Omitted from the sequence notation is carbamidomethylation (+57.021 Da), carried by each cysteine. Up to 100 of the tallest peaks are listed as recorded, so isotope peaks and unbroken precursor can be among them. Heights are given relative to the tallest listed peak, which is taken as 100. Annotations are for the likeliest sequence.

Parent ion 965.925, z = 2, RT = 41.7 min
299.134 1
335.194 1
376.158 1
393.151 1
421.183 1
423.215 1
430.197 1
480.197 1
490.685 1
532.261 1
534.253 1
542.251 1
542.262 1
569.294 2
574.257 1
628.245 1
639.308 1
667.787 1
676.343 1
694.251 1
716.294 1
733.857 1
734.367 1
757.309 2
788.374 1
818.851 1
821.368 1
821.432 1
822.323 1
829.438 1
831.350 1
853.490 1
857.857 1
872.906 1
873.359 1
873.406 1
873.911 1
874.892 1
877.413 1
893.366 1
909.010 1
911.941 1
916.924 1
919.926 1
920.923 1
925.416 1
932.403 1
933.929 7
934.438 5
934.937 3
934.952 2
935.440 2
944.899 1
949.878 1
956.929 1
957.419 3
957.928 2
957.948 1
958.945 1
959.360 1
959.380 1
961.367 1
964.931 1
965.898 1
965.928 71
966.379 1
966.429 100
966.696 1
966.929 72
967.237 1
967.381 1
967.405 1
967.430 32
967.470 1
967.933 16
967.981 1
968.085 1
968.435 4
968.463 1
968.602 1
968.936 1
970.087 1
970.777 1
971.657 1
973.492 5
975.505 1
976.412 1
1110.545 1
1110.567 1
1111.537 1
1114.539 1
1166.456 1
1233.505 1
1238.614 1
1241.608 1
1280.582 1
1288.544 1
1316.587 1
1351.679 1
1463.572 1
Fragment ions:
mz,ion
966.43,precursor 2+ iso1
966.93,precursor 2+ iso2
965.93,precursor 2+
933.93,precursor-CH4SO 2+
934.44,precursor-CH4SO 2+ iso1
973.49,y9
934.94,precursor-CH4SO 2+ iso2
957.42,precursor-NH3 2+
569.29,y5
757.31,b7-CH4SO
935.44,precursor-CH4SO 2+ iso3
957.93,precursor-NH3 2+ iso1
335.19,y3
956.93,precursor-H2O 2+
873.41,y15 2+ iso1
872.91,y15 2+
1110.57,y10
873.91,y15 2+ iso2
1238.61,y11
676.34,y12 2+
733.86,y13 2+
829.44,y7
1351.68,y12
Rank 1: GEMM(ox)DLQHGSLFFSTSK
Probability: 80%
Could also be: GEM(ox)MDLQHGSLFFSTSK (20%)
The fragments leave the site open.
Neutral mass: 1929.835 Da

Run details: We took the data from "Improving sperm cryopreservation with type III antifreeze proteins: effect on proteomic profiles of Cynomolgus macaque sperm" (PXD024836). Conditions of this sample: organism: Macaca fascicularis; material: sperm. The digestion used trypsin. Which instrument? timsTOF Pro.